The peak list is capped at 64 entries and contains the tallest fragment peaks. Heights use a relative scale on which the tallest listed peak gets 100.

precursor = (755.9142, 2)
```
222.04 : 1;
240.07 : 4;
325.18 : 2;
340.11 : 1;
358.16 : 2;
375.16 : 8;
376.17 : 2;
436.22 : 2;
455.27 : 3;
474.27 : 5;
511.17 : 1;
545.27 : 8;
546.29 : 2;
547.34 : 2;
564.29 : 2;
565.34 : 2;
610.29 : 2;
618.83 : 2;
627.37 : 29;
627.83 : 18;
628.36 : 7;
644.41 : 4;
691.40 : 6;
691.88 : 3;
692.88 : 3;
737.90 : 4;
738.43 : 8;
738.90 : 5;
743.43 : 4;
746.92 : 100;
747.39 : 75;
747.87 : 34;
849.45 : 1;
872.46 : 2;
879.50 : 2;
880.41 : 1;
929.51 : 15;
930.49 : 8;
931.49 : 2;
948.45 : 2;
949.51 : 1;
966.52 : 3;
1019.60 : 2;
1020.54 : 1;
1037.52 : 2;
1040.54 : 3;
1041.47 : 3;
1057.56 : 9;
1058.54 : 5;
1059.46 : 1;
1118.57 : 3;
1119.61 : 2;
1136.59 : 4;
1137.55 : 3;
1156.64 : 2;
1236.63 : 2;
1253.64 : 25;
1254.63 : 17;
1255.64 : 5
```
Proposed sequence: EKPVQGEVVAVGNGK
Match probability: 99%
Modifications: none; Chemical formula: C65H111N19O22; Calculated monoisotopic mass: 1509.8151 Da; Intensity explained: 57%; Bonds covered: 10 of 14; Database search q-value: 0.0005; From protein: Co-chaperonin GroES (groES, A0A1E7YR33); Species: Acidithiobacillus caldus
Interpreted peaks: 746.92 (prec-H2O++) | 1253.64 (y13) | 627.83 (y13++) | 1254.63 (y13 isotope) | 929.51 (y10) | 1057.56 (y11) | 930.49 (y10 isotope) | 545.27 (y6) | 375.16 (y4) | 691.40 (y14++) | 474.27 (y5) | 1058.54 (y11 isotope) | 743.43 (y8) | 1136.59 (b11) | 240.07 (b2-H2O) | 644.41 (y7) | 1137.55 (b11 isotope) | 1040.54 (y11-NH3) | 1118.57 (b11-H2O) | 1041.47 (y11-NH3 isotope) | 966.52 (b9) | 1037.52 (b10) | 948.45 (b9-H2O) | 546.29 (y6 isotope) | 872.46 (y9) | 376.17 (y4 isotope) | 565.34 (b5-NH3) | 564.29 (b5-H2O) | 436.22 (b4-H2O) | 849.45 (b8-H2O)

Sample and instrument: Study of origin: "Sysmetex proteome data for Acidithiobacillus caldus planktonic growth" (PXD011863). Biological source: Acidithiobacillus caldus. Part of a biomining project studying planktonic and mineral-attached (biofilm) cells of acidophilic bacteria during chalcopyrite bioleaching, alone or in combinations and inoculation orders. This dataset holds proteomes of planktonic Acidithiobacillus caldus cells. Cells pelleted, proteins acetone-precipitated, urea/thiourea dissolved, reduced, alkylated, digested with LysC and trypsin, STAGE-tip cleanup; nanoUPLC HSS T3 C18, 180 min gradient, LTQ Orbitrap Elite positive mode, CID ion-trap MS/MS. Sample conditions: material: planktonic cells. Enzymatic digestion was performed using trypsin. The measurements were made on LTQ Orbitrap Elite. Fragment tolerance: 0.5 m/z.